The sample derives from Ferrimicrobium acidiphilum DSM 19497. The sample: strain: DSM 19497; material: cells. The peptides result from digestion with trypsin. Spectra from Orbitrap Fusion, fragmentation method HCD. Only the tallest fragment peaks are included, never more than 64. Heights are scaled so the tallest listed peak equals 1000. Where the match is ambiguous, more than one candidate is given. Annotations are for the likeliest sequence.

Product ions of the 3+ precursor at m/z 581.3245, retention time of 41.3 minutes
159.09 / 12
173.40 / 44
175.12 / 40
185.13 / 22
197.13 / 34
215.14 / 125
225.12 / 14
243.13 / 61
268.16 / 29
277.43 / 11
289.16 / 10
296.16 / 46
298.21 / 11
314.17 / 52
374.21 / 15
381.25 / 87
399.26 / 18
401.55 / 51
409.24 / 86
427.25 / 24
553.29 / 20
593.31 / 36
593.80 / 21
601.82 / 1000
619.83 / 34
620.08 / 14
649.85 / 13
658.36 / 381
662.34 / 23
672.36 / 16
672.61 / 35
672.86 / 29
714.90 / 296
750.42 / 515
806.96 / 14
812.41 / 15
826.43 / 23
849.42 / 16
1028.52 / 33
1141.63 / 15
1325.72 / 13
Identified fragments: 175.12 -> y1 | 185.13 -> internal-LA | 215.14 -> a2 | 225.12 -> b2-H2O | 243.13 -> b2 | 296.16 -> b3-H2O | 298.21 -> internal-LAL | 314.17 -> b3 | 374.21 -> internal-LPY | 399.26 -> a4 | 409.24 -> b4-H2O | 427.25 -> b4 | 553.29 -> y9++ | 593.31 -> y10-NH3++ | 601.82 -> y10++ | 649.85 -> y11-NH3++ | 658.36 -> y11++ | 714.90 -> y12++ | 750.42 -> y13++ | 806.96 -> y14++ | 812.41 -> y7-NH3
Rank 1: ELALLPYLARPTNDR
Certainty: 99%
Also possible: none close
Modifications: none | Molecular formula: C78H128N22O23 | Precursor error: -0.3 ppm | Share of listed intensity explained: 84% | Bonds covered: 7 of 14 | Protein's organism: Ferrimicrobium acidiphilum | Precursor neutral mass: 1740.952 Da | Order not shown by the fragments: Y7-D14